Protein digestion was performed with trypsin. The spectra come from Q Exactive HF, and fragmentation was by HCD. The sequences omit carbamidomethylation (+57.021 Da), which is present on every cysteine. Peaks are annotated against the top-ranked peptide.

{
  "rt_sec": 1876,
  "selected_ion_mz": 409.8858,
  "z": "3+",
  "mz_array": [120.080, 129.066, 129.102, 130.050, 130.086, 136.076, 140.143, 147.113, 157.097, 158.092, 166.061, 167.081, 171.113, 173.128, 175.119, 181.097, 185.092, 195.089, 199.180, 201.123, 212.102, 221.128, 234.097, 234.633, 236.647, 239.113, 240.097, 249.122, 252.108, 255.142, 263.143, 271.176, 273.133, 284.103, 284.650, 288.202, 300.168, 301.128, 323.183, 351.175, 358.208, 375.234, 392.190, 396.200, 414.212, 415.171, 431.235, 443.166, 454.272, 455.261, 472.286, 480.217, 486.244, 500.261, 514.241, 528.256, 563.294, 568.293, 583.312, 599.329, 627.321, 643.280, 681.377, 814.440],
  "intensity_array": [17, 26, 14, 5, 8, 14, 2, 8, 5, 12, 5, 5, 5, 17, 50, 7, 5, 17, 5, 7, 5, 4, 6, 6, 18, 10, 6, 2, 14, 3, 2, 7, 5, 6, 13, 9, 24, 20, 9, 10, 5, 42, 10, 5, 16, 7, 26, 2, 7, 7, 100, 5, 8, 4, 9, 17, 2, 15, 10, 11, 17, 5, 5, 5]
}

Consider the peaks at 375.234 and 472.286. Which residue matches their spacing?
The gap amounts to 97.052; the matching residue is proline (P) at residue mass 97.053.

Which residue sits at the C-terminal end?
R, arginine.

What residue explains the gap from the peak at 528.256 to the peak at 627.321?
The observed gap, 99.065, agrees with the residue mass of valine (V), 99.068.

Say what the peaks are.
  175.119 y(1) +R
  288.202 y(2) +L
  375.234 y(3) +S
  472.286 y(4) +P
  236.647 y(4) 2+
  814.440 y(8)
  414.212 b(3) +IYH
  528.256 b(5) +GG
  627.321 b(6) +V
  158.092 y(1)-NH3
  271.176 y(2)-NH3
  358.208 y(3)-NH3
  454.272 y(4)-H2O
  455.261 y(4)-NH3
  396.200 b(3)-H2O
  500.261 a(5)
  599.329 a(6)
  129.102 GV-CO internal
  157.097 GV internal
  167.081 PS-H2O internal
  173.128 SL-CO internal
  185.092 PS internal
  195.089 HG internal
  201.123 SL internal
  252.108 HGG internal
  273.133 YH-CO internal
  301.128 YH internal
  351.175 HGGV internal
  415.171 YHGG internal
  136.076 immonium Y

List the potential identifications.
IYHGGVEPSLR
Est. probability: 99%
Next best: none in contention

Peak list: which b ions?
b3, b5 and b6.